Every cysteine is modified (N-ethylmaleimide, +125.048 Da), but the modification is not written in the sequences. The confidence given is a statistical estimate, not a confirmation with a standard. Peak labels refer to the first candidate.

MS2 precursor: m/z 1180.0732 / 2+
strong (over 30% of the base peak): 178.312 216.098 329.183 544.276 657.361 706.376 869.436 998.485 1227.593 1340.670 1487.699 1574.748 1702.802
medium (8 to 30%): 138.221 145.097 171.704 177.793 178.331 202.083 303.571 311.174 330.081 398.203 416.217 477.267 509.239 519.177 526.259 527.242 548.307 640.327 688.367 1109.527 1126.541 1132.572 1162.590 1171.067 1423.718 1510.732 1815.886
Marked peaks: 1487.699: y13, 1574.748: y14, 1702.802: y15, 1815.886: y16, 216.098: b2, 329.183: b3, 416.217: b4, 544.276: b5, 657.361: b6, 311.174: b3-H2O, 398.203: b4-H2O, 526.259: b5-H2O, 527.242: b5-NH3, 640.327: b6-NH3, 1171.067: precursor-H2O++, 202.083: int(SN)
Potential peptides:
1. SQISQLQSM[Dioxidation]LTQEYGTASNIK (prob. 35%)

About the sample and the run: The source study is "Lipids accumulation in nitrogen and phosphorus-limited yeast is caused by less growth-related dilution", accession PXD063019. The study covers Yarrowia lipolytica and Rhodotorula toruloides. Experimental condition: strain: IFO0880; material: cells; method: label-free data-dependent acquisition, Orbitrap Fusion Lumos. Peptides were produced with trypsin as the protease. Fragmentation method: HCD.